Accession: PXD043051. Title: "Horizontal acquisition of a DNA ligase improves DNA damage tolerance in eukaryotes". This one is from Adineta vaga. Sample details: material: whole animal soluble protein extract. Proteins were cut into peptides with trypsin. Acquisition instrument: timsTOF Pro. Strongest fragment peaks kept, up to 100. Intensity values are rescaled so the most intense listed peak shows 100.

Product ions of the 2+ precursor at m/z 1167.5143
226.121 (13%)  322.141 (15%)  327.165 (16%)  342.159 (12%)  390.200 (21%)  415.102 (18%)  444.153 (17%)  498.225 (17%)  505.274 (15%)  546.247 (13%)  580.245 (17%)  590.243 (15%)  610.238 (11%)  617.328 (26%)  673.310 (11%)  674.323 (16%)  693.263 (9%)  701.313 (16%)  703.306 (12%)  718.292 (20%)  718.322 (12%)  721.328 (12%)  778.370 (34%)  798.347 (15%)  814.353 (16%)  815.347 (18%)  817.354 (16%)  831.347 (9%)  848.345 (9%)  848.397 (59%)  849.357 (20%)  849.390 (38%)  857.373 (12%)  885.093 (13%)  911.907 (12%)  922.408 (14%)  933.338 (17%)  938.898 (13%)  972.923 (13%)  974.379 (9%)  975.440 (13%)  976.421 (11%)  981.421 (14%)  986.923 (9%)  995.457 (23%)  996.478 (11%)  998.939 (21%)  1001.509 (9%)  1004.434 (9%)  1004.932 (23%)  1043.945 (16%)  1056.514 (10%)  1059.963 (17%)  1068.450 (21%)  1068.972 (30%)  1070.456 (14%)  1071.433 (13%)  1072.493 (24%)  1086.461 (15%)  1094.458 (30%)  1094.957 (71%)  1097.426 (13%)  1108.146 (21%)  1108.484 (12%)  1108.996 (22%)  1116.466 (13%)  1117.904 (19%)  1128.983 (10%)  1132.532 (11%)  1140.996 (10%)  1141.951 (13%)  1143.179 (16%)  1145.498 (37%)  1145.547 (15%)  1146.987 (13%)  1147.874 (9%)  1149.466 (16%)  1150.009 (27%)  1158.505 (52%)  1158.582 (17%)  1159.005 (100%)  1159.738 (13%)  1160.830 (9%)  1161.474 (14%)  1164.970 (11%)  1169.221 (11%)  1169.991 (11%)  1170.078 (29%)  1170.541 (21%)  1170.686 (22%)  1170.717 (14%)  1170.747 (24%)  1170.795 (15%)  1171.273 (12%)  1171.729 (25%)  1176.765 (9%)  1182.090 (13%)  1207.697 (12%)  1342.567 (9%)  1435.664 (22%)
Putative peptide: TPQMGWNSWNHFGC[Propionamide]NINEK
Estimated probability: 70%
Assignments:
| m/z | ion |
|---|---|
| 1159.005 | precursor-NH3²⁺ |
| 1094.957 | b18²⁺+i |
| 848.397 | y7 |
| 1158.505 | precursor-H2O²⁺ |
| 1094.458 | b18²⁺ |
| 617.328 | y5 |
| 995.457 | y8 |
| 390.200 | y3 |
| 1068.450 | y17²⁺ |
| 815.347 | b7 |
| 1059.963 | y17-NH3²⁺ |
| 817.354 | y13²⁺ |
| 327.165 | b3 |
| 701.313 | b6 |
| 1070.456 | b9-H2O |
| 1071.433 | b9-NH3 |
| 938.898 | y15²⁺ |
| 972.923 | b16²⁺ |
| 1108.484 | y18-NH3²⁺ |
| 673.310 | a6 |
| 1132.532 | y9 |
| 1004.434 | y16²⁺ |